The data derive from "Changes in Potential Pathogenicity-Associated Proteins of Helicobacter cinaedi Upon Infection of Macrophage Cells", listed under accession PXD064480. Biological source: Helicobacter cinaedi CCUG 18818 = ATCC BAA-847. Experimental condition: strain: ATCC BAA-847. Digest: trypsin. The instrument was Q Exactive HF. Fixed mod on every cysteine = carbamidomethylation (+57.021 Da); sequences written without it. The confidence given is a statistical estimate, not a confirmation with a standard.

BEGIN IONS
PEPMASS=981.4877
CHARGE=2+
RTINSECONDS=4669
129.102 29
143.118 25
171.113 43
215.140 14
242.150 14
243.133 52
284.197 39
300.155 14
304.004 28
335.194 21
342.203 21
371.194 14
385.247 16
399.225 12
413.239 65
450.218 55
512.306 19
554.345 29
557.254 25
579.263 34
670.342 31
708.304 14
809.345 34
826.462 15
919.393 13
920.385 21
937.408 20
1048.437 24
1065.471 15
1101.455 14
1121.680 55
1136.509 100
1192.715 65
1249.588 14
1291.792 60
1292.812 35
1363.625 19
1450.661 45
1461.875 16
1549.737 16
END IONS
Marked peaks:
129.102 y1-H2O
143.118 a2
171.113 b2
215.140 internal-IE-CO
243.133 internal-IE
284.197 b3
335.194 y3
342.203 internal-VIE
385.247 a4
413.239 b4
450.218 y4
512.306 b5
579.263 y5
708.304 y6
809.345 y7
826.462 b8
919.393 y8-H2O
920.385 y8-NH3
937.408 y8
1048.437 y9-NH3
1065.471 y9
1136.509 y10
1249.588 y11
1363.625 y12
1450.661 y13
1549.737 y14
Plausible peptides: {"AVIEVSNIAQQTEEN[Deamidated]STK": 0.99}
Share of listed intensity explained: 66%
Cleavages seen: 14 of 17
Organism: Helicobacter cinaedi
Neutral mass: 1960.961 Da